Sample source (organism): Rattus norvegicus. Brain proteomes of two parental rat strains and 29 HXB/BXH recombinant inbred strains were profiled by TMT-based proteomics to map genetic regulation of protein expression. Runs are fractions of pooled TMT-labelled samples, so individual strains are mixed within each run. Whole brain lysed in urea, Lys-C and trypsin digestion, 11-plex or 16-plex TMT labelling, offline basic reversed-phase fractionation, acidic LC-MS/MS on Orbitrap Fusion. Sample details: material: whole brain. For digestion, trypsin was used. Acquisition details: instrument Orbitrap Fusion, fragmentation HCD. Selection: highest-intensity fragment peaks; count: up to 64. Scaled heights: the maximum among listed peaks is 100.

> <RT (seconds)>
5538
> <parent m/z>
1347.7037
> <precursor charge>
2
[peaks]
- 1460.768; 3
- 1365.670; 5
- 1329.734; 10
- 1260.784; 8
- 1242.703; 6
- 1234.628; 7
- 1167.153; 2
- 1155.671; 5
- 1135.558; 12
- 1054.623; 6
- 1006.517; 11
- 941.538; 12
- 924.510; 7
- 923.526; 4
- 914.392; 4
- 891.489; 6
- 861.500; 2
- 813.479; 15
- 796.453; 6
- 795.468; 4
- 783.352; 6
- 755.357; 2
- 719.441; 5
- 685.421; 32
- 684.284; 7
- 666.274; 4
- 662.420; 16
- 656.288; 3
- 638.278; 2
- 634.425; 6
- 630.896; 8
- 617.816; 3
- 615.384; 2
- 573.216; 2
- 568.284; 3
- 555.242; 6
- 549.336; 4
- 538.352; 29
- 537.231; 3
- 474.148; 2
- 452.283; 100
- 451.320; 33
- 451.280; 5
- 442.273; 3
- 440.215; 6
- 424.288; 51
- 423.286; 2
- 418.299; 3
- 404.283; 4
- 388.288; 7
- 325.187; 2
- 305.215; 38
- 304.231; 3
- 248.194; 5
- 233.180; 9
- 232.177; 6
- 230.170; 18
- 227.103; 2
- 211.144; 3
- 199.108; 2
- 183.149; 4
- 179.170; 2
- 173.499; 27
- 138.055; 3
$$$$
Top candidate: (tmtpro)-FPLGGDDEVMSSTLQQFSK(tmtpro), confident, 99%
Mods: a TMTpro tag on the N-terminus and a TMTpro tag on K19
Formula: C107[13C]14H190N24[15N]4O38S
Cleavages seen: 17 of 18
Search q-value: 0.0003
Stretches of unproven order: G5-D6
Peaks accounted for:
m/z 183.149: int(PL-28)
m/z 211.144: int(PL)
m/z 305.215: cleaved tag
m/z 325.187: int(PLGG)
m/z 424.288: a1
m/z 440.215: int(PLGGD)
m/z 451.320: y1
m/z 452.283: b1
m/z 538.352: y2
m/z 549.336: b2
m/z 555.242: int(PLGGDD)
m/z 634.425: a3
m/z 662.420: b3
m/z 685.421: y3
m/z 719.441: b4
m/z 795.468: y4-18
m/z 796.453: y4-17
m/z 813.479: y4
m/z 891.489: b6
m/z 923.526: y5-18
m/z 924.510: y5-17
m/z 941.538: y5
m/z 1006.517: b7
m/z 1054.623: y6
m/z 1135.558: b8
m/z 1155.671: y7
m/z 1234.628: b9
m/z 1242.703: y8
m/z 1329.734: y9
m/z 1365.670: b10
m/z 1460.768: y10